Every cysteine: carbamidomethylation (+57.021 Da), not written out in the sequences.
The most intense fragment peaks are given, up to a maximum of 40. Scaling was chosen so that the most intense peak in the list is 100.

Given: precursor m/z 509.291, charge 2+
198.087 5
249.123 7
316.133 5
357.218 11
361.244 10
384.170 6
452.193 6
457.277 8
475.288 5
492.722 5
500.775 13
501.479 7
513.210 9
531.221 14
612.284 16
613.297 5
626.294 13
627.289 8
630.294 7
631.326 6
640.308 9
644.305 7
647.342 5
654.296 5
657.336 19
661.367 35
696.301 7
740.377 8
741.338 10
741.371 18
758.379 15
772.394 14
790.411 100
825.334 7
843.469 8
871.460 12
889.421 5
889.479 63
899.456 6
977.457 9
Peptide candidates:
  KVEWNTLK: 99%
Mods: none; Elemental formula: C47H76N12O13; Bond coverage: 7 of 7; Measured neutral mass: 1016.567 Da; Stretches of unproven order: none
Peaks accounted for: b3 = 357.22, y3 = 361.24, y4-H2O = 457.28, y4 = 475.29, precursor-NH3^2+ = 500.78, int. EWNT = 531.22, b5-NH3 = 640.31, b5 = 657.34, y5 = 661.37, b6-H2O = 740.38, b6 = 758.38, y6-H2O = 772.39, y6 = 790.41, a7 = 843.47, b7 = 871.46, y7 = 889.48

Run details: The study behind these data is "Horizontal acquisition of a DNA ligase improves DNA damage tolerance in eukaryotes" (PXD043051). This sample is of Adineta vaga origin. Sample conditions: material: whole animal soluble protein extract. Digestion was done with trypsin. Acquisition instrument: timsTOF Pro.